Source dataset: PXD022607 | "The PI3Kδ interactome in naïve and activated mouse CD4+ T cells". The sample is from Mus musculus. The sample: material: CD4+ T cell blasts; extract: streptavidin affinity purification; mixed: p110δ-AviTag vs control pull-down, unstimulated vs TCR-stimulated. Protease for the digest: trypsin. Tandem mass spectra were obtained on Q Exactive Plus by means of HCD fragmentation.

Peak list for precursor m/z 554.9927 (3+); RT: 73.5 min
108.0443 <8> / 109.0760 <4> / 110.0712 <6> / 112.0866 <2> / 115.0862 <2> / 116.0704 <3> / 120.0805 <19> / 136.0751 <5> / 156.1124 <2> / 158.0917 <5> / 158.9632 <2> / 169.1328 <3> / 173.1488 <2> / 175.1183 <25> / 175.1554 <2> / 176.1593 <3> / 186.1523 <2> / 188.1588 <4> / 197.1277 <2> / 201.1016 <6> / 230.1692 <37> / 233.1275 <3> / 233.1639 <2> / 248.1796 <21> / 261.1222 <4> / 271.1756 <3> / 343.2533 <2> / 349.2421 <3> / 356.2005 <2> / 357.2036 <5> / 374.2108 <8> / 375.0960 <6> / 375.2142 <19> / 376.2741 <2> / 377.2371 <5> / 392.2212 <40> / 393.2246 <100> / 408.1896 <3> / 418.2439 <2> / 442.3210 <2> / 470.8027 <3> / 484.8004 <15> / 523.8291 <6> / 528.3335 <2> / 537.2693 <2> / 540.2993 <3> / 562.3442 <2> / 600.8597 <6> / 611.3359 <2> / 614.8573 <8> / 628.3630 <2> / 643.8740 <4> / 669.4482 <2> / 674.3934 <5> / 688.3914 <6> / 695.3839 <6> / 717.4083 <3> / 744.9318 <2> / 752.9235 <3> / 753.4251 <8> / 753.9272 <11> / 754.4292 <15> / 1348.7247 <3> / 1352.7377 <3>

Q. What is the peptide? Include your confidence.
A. (tmt)-FYAK(tmt)PYFLR
P(correct): 99%

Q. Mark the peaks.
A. 112.09 (imm R-NH3); 120.08 (imm F); 136.08 (imm Y); 158.09 (y1-NH3); 175.12 (y1); 230.17 (cleaved tag); 271.18 (y2-NH3); 349.24 (a1); 377.24 (b1); 408.19 (internal PYF); 418.24 (y3-NH3); 484.80 (b4 2+); 540.30 (b2); 562.34 (y7 2+); 611.34 (b3); 614.86 (b6 2+); 643.87 (y8 2+); 688.39 (b7 2+); 695.38 (y5); 744.93 (b8 2+)

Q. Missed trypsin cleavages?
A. It has none.

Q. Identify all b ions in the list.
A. b1, b2, b3, b4, b6, b7 and b8.

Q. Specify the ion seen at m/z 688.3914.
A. m/z 688.3914 is identified as b7 2+, representing the first 7 residues (FYAKPYF), charge 2+.

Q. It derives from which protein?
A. Protein SHQ1 homolog (Shq1, Q7TMX5), residues 40 to 48.